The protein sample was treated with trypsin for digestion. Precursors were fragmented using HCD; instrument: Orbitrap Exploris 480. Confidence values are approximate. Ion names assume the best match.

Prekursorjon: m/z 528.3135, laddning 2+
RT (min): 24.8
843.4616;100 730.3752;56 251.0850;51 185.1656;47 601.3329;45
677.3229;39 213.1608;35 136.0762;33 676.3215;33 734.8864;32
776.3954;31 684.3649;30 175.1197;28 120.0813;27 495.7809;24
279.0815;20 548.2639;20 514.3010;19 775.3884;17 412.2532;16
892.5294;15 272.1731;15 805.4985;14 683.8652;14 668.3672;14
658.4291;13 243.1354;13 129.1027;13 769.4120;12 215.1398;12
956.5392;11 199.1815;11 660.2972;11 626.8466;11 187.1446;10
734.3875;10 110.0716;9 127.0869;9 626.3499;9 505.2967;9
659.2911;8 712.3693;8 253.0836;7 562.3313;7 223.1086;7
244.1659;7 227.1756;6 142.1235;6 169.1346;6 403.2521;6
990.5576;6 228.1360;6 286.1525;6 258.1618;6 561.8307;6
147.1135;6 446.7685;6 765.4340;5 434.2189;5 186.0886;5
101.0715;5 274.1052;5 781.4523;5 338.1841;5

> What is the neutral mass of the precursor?
Take the m/z, subtract 1.00728, multiply what remains by 2, and you get 1054.612 Da.

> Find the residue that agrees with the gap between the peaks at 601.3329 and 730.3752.
The peaks are 129.0423 apart, matching glutamate (E) with residue mass 129.0426.

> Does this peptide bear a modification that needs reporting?
None.

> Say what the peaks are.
{"y1": 175.1197, "y4": 514.3010, "y5": 601.3329, "y6": 730.3752, "y7": 843.4616, "y8": 956.5392, "b2": 213.1608, "y2-H2O": 286.1525, "y6-H2O": 712.3693, "a2": 185.1656}

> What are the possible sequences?
VLLESPIER
P(correct): 99%
Other contenders: none

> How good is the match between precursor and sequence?
From the calculated m/z, 528.3084, an error of +9.6 ppm follows.

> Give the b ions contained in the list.
b2.

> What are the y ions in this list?
y1, y4, y5, y6, y7 and y8.